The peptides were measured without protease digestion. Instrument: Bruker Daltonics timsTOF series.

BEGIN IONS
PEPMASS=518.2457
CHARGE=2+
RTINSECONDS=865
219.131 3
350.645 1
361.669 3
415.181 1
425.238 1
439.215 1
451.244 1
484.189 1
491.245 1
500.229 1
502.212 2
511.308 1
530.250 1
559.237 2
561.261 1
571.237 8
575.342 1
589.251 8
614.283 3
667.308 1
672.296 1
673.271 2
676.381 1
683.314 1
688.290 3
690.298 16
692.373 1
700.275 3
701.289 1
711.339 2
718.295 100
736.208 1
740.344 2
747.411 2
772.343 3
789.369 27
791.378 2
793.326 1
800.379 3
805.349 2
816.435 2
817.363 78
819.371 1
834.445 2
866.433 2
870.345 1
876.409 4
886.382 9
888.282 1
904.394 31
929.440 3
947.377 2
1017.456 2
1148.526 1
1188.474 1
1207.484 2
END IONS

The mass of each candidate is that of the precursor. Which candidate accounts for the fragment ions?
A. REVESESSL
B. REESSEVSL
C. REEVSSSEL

Selected: B, REESSEVSL. Matches (b and y ions) = 3 for A, 7 for B and 2 for C.

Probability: 99%
Identified fragments:
- b6, 718.295
- b7, 817.363
- b8, 904.394
- a7, 789.369
- a6, 690.298
- b8-H2O, 886.382
- b5, 589.251
- b5-H2O, 571.237
- b6-H2O, 700.275
- y2, 219.131
- b4, 502.212
- b6-H2O 2+, 350.645
- a5, 561.261
- b6-H2O M+1, 701.289
- b3, 415.181